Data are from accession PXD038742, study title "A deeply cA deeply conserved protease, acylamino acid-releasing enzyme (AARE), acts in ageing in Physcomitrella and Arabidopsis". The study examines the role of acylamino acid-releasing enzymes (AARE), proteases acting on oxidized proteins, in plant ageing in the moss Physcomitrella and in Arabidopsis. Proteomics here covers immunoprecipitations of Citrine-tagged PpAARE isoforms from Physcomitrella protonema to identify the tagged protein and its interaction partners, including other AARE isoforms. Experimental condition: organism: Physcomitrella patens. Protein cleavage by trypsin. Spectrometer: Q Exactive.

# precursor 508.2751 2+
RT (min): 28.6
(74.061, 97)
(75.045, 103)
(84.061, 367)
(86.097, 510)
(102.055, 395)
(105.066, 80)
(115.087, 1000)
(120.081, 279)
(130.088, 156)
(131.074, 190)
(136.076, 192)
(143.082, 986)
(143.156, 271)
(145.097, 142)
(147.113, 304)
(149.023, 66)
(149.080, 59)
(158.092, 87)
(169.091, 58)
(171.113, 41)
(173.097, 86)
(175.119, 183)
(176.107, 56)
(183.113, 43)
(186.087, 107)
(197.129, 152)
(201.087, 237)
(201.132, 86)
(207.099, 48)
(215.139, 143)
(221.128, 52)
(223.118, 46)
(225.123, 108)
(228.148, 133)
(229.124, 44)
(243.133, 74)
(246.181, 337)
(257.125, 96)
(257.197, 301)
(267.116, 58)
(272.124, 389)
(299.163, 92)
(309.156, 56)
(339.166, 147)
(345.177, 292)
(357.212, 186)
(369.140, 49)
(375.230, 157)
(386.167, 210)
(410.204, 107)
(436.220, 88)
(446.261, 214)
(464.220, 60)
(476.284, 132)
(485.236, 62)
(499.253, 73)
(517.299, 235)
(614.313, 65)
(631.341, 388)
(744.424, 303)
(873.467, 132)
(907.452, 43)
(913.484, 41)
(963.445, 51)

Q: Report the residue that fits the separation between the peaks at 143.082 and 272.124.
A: The residue mass of glutamate (E) is 129.043, which matches the gap of 129.042.

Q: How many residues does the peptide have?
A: The peptide has 10 residues.

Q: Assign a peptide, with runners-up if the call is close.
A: AAELNAAEVK (near certain, 99%)

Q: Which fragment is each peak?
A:
86.097  L/I immonium
102.055  E immonium
115.087  a2
130.088  y1-NH3
143.082  b2
147.113  y1
158.092  internal-NA-CO
186.087  internal-NA
201.087  internal-AE
215.139  internal-EL-CO
225.123  internal-EL-H2O
243.133  internal-EL
246.181  y2
257.125  internal-NAA
272.124  b3
357.212  y3-H2O
386.167  internal-NAAE
446.261  y4
499.253  b5
517.299  y5
614.313  y6-NH3
631.341  y6
744.424  y7
873.467  y8

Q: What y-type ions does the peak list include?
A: y1, y2, y4, y5, y6, y7 and y8.

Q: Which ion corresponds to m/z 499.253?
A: m/z 499.253 corresponds to b5, i.e. the first 5 residues (AAELN), charge 1+.